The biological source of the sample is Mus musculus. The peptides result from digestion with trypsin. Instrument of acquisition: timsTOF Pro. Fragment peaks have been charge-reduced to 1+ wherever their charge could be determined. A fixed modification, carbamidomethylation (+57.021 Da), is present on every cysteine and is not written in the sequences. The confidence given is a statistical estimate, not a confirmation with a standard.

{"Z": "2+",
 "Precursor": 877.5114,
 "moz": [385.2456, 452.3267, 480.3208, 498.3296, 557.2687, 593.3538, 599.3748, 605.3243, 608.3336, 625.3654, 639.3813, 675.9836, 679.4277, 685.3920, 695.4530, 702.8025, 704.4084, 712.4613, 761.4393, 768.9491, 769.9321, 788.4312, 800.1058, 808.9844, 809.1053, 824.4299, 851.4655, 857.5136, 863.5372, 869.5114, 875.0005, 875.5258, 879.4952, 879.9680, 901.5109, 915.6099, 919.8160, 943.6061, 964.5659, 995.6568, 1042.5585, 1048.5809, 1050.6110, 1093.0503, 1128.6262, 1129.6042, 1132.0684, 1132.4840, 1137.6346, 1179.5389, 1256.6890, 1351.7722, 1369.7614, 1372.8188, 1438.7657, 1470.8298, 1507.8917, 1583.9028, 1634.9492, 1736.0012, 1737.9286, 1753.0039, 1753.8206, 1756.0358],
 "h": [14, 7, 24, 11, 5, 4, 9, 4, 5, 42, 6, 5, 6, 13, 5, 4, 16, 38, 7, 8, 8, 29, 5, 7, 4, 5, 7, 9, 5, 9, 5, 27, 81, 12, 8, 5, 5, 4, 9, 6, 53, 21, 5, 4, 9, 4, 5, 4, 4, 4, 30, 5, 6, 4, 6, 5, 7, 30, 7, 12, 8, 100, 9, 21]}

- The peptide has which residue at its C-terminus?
  Threonine (T).

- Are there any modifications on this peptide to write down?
  Yes, specifically hydroxyisobutyrylation on K6.

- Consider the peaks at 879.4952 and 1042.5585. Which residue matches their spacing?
  Between the peaks lies a gap of 163.0633, matching tyrosine (Y), for which the residue mass is 163.0633.

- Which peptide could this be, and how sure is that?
  GILTLK[hydroxyisobutyryl]YPIEHGIIT
Posterior probability: 90%

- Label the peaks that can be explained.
  385.2456 → b4
480.3208 → b5-H2O
498.3296 → b5
685.3920 → y11++
712.4613 → b6
761.4393 → b13++
857.5136 → b7-H2O
875.5258 → b7
879.4952 → y8
1042.5585 → y9
1256.6890 → y10
1351.7722 → b11
1470.8298 → y12
1583.9028 → y13
1634.9492 → b14

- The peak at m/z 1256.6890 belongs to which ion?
  Peak at m/z 1256.6890, assigned y10: the last 10 residues (KYPIEHGIIT), charge 1+.

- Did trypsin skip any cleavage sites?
  No site was missed.